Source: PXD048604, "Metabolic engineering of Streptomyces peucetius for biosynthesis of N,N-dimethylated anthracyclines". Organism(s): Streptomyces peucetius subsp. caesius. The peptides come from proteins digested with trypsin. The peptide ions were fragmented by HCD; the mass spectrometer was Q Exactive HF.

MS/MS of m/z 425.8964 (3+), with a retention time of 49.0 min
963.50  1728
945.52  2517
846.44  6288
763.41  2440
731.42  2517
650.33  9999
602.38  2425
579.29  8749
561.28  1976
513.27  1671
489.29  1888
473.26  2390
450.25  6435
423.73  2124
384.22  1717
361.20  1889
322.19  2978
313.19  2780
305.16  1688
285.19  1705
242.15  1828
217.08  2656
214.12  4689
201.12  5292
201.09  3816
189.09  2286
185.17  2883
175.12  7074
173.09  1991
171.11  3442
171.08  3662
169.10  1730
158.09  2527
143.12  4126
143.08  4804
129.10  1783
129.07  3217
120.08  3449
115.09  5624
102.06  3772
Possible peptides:
1. AAAVAELAEQFR (prob. 0.99)
PTMs: none | Elemental formula: C56H90N16O18 | Monoisotopic mass: 1274.6619 Da | Explained intensity: 67% | Cleavages seen: 10 of 11 | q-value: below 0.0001 | Neutral mass: 1274.667 Da | Residues whose order the peaks leave open: none
Ions assigned: 102.06 (Imm-E) | 115.09 (a2) | 120.08 (Imm-F) | 143.08 (b2) | 143.12 (int. AV-CO) | 158.09 (y1-NH3) | 171.11 (int. AV) | 173.09 (int. AE-CO) | 175.12 (y1) | 201.09 (int. AE) | 214.12 (b3) | 242.15 (int. AAV) | 285.19 (a4) | 305.16 (y2-NH3) | 313.19 (b4) | 322.19 (y2) | 384.22 (b5) | 450.25 (y3) | 513.27 (b6) | 561.28 (y4-H2O) | 579.29 (y4) | 650.33 (y5) | 763.41 (y6) | 963.50 (y8)